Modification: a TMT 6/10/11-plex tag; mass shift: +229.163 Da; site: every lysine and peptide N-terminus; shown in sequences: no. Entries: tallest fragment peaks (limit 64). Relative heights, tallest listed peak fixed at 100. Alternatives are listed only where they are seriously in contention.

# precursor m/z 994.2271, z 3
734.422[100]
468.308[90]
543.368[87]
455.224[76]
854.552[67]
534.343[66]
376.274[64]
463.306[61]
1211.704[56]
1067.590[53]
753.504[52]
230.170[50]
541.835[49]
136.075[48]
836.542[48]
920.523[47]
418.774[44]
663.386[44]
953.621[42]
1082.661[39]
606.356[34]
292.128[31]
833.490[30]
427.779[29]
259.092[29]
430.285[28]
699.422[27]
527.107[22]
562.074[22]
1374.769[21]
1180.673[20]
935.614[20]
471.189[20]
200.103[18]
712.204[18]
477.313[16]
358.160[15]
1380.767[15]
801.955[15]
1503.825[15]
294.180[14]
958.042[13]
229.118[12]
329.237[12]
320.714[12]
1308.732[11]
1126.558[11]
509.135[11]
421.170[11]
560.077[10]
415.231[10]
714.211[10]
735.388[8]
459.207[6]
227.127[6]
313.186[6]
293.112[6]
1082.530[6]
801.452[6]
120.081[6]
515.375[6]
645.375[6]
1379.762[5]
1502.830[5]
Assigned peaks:
| m/z | ion |
|---|---|
| 376.27 | y1+ +K |
| 463.31 | y2+ +S |
| 534.34 | y3+ +A |
| 663.39 | y4+ +E |
| 734.42 | y5+ +A |
| 833.49 | y6+ +V |
| 920.52 | y7+ +S |
| 1067.59 | y8+ +F |
| 1180.67 | y9+ +L |
| 1308.73 | y10+ +Q |
| 1379.76 | y11+ +A |
| 329.24 | b1+ +V |
| 430.29 | b2+ +T |
| 543.37 | b3+ +L |
| 753.50 | b5+ +PL |
| 854.55 | b6+ +T |
| 953.62 | b7+ +V |
| 1082.66 | b8+ +E |
| 1211.70 | b9+ +E |
| 1374.77 | b10+ +Y |
| 1502.83 | b11+ +Q |
| 645.38 | y4-H2O+ |
| 836.54 | b6-H2O+ |
| 935.61 | b7-H2O+ |
| 515.38 | a3+ |
| 200.10 | AQ internal |
| 229.12 | VE internal |
| 259.09 | EE internal |
| 292.13 | YQ internal |
| 293.11 | EY internal |
| 313.19 | AQL internal |
| 358.16 | VEE internal |
| 421.17 | EYQ internal |
| 459.21 | TVEE internal |
| 120.08 | immonium F |
| 136.08 | immonium Y |
| 230.17 | tag ion |
Candidates, best first:
- VTLPLTVEEYQVAQLFSVAEASK - 99%
Formula: C131[13C]8H224N28[15N]2O41 | Monoisotopic mass: 2979.6574 Da | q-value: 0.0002 | Taxon: Drosophila melanogaster

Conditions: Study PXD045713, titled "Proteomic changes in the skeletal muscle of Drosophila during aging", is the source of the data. Biological source: Drosophila melanogaster. Experimental condition: run type: fraction series; strain: w1118; material: thorax (skeletal muscle), male; mixed conditions: age 1 week and 8 weeks; fraction: 2. Enzymatic digestion was performed using trypsin. Spectra from Orbitrap Fusion, fragmentation method HCD.